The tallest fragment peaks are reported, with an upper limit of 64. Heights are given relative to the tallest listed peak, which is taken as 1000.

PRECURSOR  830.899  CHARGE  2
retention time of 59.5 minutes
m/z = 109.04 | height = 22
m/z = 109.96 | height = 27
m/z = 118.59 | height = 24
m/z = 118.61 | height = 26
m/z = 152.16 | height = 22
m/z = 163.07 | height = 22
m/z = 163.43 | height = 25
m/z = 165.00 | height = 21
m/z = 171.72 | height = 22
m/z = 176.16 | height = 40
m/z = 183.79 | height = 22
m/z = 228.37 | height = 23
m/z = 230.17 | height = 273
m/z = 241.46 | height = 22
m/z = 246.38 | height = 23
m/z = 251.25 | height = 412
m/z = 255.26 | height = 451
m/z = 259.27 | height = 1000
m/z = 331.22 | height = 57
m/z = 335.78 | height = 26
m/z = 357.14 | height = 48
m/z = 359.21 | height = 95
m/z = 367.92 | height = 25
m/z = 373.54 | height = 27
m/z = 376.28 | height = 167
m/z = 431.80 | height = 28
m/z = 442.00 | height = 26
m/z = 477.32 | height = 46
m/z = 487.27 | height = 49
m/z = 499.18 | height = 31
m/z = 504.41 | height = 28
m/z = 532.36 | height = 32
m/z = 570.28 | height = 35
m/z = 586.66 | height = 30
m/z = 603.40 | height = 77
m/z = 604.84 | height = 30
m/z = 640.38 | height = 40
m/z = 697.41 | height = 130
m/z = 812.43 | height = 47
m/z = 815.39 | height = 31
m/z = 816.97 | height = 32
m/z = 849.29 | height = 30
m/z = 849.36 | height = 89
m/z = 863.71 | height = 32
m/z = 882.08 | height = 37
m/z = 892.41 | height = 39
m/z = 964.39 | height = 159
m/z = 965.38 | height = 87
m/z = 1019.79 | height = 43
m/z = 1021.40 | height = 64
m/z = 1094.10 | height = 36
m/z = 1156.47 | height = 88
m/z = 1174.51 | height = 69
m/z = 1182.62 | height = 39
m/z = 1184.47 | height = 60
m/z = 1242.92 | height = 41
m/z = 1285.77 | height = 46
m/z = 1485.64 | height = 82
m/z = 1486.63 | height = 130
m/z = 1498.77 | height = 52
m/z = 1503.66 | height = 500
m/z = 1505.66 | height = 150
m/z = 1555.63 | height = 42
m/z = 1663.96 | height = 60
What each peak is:
* 230.17 = cleaved tag
* 331.22 = a1
* 359.21 = b1
* 376.28 = y1
* 477.32 = y2
* 487.27 = b2
* 640.38 = y3
* 697.41 = y4
* 812.43 = y5
* 849.36 = b5
* 964.39 = b6
* 1021.40 = b7
* 1184.47 = b8
Assignment: [+229.1629]-EQSC[+57.0215]DDGYTK[+229.1629] [high]
Mods: a TMT 6/10/11-plex tag on the N-terminus, carbamidomethylation on C4 and a TMT 6/10/11-plex tag on K10; Chemical formula: C63[13C]8H111N15[15N]2O26S; Calculated mass: 1659.7816 Da; Intensity explained: 23%; Bonds covered: 7 of 9; Organism: Mytilus galloprovincialis

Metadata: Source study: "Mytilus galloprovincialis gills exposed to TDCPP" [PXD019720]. Origin (species): Mytilus galloprovincialis. Recorded for this sample: run type: fraction series; material: gills; mixed conditions: control, solvent control (acetone) and TDCPP 10 µg/L at 7 and 28 days; extract: high pH reversed-phase peptide fraction; fraction: fraction 1. Digestion: trypsin. The peptides were measured on LTQ Orbitrap Elite.